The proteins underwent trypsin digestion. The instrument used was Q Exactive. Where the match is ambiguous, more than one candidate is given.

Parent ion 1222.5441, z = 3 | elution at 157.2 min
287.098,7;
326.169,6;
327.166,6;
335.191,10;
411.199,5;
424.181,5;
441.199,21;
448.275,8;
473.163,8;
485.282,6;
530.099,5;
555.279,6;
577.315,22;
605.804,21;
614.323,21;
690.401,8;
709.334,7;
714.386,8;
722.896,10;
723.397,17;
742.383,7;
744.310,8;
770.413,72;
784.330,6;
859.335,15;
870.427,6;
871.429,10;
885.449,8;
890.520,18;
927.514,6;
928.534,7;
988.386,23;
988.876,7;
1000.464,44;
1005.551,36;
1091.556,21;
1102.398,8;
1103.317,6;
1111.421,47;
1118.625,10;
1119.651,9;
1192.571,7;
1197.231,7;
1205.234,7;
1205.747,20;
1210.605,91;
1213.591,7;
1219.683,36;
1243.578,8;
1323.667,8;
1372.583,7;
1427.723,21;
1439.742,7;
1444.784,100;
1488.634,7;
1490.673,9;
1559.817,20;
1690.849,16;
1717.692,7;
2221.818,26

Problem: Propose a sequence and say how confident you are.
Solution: {"RKEAEGAEEGGEEDDDEEMDPQTIDSLIELSTK": "secure"}

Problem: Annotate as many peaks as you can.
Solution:
327.166 → b6-H2O++
335.191 → y3+
448.275 → y4+
485.282 → b4+
555.279 → int. PQTID
577.315 → y5+
614.323 → b5+
690.401 → y6+
714.386 → y13-NH3++
722.896 → y13++
742.383 → b7+
744.310 → b14++
859.335 → b16++
871.429 → b8+
890.520 → y8+
988.386 → b18++
1000.464 → b9+
1005.551 → y9+
1102.398 → b20-H2O++
1111.421 → b20++
1118.625 → y10+
1219.683 → y11+
1243.578 → b12+
1372.583 → b13+
1444.784 → y13+
1488.634 → b27++
1559.817 → y14+
1690.849 → y15+
1717.692 → b16+
2221.818 → b20+

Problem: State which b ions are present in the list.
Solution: b4, b5, b7, b8, b9, b12, b13, b14, b16, b18, b20 and b27.

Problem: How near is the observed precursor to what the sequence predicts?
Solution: Computed m/z 1222.5425, giving +1.3 ppm error.